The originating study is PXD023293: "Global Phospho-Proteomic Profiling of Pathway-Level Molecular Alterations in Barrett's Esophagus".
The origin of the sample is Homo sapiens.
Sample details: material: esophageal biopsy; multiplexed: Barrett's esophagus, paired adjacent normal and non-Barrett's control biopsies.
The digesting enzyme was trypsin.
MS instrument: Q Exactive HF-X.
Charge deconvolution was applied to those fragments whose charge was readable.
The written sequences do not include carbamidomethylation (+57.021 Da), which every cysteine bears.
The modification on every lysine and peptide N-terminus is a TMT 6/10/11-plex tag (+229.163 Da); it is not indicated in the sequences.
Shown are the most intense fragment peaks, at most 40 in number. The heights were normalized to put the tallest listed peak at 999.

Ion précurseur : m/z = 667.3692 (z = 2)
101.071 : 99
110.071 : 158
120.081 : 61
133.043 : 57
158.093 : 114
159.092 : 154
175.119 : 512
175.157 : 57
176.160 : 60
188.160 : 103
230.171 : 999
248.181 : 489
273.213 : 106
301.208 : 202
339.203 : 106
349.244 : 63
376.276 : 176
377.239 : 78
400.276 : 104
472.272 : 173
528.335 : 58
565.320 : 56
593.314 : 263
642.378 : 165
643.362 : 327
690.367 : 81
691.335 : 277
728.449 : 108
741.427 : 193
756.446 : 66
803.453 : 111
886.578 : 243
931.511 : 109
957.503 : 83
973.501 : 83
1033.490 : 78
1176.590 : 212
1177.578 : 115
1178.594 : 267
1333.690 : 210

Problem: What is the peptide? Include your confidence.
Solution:
1) FSEPLQVER (very high, 99%)

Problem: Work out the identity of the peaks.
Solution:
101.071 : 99 imm Q
110.071 : 158 ?
120.081 : 61 imm F
133.043 : 57 ?
158.093 : 114 y1-NH3
159.092 : 154 ?
175.119 : 512 y1
175.157 : 57 ?
176.160 : 60 ?
188.160 : 103 ?
230.171 : 999 intact tag
248.181 : 489 ?
273.213 : 106 ?
301.208 : 202 ?
339.203 : 106 internal PLQ
349.244 : 63 a1
376.276 : 176 ?
377.239 : 78 b1
400.276 : 104 ?
472.272 : 173 ?
528.335 : 58 ?
565.320 : 56 a3
593.314 : 263 b3
642.378 : 165 ?
643.362 : 327 ?
690.367 : 81 b4
691.335 : 277 ?
728.449 : 108 ?
741.427 : 193 y6
756.446 : 66 ?
803.453 : 111 b5
886.578 : 243 ?
931.511 : 109 b6
957.503 : 83 y8
973.501 : 83 ?
1033.490 : 78 ?
1176.590 : 212 ?
1177.578 : 115 ?
1178.594 : 267 ?
1333.690 : 210 ?

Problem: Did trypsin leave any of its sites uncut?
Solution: Zero missed sites.

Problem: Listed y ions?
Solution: y1, y6 and y8.

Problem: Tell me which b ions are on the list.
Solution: b1, b3, b4, b5 and b6.

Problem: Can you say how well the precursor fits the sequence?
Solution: Taking 667.3693 as the calculated m/z, the error equals -0.2 ppm.